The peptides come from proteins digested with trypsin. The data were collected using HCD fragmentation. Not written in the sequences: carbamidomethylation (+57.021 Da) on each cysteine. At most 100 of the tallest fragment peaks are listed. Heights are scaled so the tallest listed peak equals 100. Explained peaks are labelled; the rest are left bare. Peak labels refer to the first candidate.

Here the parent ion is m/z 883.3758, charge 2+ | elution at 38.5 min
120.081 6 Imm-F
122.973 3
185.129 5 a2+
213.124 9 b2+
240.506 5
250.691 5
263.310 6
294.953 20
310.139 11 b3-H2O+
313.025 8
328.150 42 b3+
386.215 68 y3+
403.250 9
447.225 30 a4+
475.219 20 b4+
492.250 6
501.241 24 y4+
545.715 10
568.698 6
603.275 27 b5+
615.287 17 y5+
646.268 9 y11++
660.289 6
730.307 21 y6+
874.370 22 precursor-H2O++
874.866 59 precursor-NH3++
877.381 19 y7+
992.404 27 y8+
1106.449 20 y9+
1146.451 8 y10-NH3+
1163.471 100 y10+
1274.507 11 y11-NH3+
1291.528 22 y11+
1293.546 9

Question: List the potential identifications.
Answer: (ac)-VADFQGNDFDNDPNR (very strong, 99%)

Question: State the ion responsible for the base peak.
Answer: mz=1163.471; ion=y10+; description=the last 10 residues (GNDFDNDPNR), charge 1+